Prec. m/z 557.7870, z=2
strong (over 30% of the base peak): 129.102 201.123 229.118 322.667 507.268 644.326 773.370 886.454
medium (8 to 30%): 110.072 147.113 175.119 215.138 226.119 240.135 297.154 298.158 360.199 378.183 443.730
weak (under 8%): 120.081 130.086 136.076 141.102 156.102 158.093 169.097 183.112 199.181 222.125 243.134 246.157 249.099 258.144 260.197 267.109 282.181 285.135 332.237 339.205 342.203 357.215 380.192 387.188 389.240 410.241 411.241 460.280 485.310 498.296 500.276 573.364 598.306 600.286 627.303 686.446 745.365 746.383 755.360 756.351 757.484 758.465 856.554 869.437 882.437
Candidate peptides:
* DILEHFNAR, 0.99
PTMs: none
Precursor mass error: +2.5 ppm
Share of listed intensity explained: 66%
Cleavages seen: 8 of 8
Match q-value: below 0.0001
Protein match: Type I restriction enzyme endonuclease subunit (hsdR, A0AAI8QI75)
Location: 535-543
Residues the ladder does not order: none
Assigned peaks: 110.072 (immonium H), 120.081 (immonium F), 158.093 (y1-NH3), 175.119 (y1), 201.123 (a2), 215.138 (internal LE-CO), 229.118 (b2), 243.134 (internal LE), 246.157 (y2), 249.099 (internal EH-H2O), 267.109 (internal EH), 285.135 (internal HF), 322.667 (y5²⁺), 342.203 (b3), 360.199 (y3), 380.192 (internal LEH), 387.188 (y6²⁺), 443.730 (y7²⁺), 500.276 (y8²⁺), 507.268 (y4), 627.303 (y5-NH3), 644.326 (y5), 773.370 (y6), 886.454 (y7)

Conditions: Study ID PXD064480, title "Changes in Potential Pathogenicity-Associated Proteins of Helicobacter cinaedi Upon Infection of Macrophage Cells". Material from Helicobacter cinaedi CCUG 18818 = ATCC BAA-847 was analysed. Sample conditions: strain: ATCC BAA-847. Peptides were generated by digestion with trypsin. Measured on Q Exactive HF.